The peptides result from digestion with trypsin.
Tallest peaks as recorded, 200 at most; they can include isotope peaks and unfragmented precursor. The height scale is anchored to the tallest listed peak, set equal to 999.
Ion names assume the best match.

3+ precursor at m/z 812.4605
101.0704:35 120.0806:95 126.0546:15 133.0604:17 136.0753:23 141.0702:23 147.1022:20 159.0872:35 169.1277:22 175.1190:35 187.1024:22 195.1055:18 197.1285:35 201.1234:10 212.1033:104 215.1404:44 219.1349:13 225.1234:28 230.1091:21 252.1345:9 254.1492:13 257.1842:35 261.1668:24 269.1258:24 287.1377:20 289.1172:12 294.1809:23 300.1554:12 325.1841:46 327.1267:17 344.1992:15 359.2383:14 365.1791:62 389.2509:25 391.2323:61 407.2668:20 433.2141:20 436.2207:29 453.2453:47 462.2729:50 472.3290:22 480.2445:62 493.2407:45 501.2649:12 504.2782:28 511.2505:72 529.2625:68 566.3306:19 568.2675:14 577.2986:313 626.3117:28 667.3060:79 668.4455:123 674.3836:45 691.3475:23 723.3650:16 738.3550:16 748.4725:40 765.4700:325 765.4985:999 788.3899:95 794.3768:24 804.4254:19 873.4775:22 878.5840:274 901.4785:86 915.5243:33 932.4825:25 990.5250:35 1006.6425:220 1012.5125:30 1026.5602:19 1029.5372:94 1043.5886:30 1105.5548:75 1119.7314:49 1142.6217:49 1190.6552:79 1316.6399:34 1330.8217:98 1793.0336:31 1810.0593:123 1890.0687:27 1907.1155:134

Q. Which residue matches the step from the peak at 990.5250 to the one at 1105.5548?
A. Difference 115.0298, in line with aspartate (D) (residue mass 115.0269).

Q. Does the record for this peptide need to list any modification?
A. No modifications to list.

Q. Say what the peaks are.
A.
175.1190: y1
359.2383: y3
472.3290: y4
668.4455: y6
765.4985: y7
878.5840: y8
1006.6425: y9
1119.7314: y10
1330.8217: y12
1810.0593: y17
1907.1155: y18
300.1554: b3
529.2625: b5
626.3117: b6
723.3650: b7
990.5250: b10
1105.5548: b11
1316.6399: b13
748.4725: y7-17
1793.0336: y17-17
1890.0687: y18-17
225.1234: b2-18
511.2505: b5-18
901.4785: b9-18
215.1404: a2
501.2649: a5
197.1285: int(PV)
212.1033: int(PN)
269.1258: int(GTQ-18)
287.1377: int(GTQ)
294.1809: int(PPV)
391.2323: int(PPPV)
407.2668: int(LPPV)
453.2453: int(PNLQ)
462.2729: int(PPPVA)
480.2445: int(PPVAD)
566.3306: int(PNLQL)
577.2986: int(PPPVAD)
101.0704: Imm-Q

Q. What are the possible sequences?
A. ELGTQPPPVADPNLQLPPVILAR
Conf.: 99%
Other candidates: nothing close

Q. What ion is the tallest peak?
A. m/z 765.4985 is labelled y7, which refers to the last 7 residues (PPVILAR), charge 1+.

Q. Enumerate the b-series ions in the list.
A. b3, b5, b6, b7, b10, b11 and b13.

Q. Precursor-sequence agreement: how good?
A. Error +0.5 ppm vs. calculated m/z 812.4601.